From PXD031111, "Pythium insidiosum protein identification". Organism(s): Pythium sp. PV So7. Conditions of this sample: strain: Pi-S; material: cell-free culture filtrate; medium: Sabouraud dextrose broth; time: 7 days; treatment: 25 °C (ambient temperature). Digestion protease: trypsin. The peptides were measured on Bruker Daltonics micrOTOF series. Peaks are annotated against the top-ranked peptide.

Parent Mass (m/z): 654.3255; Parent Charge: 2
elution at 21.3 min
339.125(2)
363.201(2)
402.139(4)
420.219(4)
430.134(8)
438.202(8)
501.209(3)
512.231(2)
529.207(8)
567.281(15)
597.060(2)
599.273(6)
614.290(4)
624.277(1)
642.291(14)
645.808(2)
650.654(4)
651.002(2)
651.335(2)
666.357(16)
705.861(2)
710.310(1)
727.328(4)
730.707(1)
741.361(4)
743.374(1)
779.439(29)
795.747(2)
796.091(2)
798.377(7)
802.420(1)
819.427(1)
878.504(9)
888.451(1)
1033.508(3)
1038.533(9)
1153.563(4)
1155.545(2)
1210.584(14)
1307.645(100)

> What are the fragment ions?
363.201: y3 +STR, 420.219: y4 +G, 567.281: y5 +F, 666.357: y6 +V, 779.439: y7 +L, 878.504: y8 +V, 1038.533: y9 +C[Carbamidomethyl], 1153.563: y10 +D, 1210.584: y11 +G, 430.134: b4, 529.207: b5 +V, 642.291: b6 +L, 741.361: b7 +V, 624.277: b6-H2O, 501.209: a5, 614.290: a6, 645.808: p-NH3++, 1307.645: p

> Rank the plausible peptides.
PGDC[Carbamidomethyl]VLVFGSTR
Match probability: 99%
Also possible: none

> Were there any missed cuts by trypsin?
No, none.

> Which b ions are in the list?
b4, b5, b6 and b7.

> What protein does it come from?
Elicitin (ELI045, A0A1L7NUA0, Pythium insidiosum), residues 56 to 67.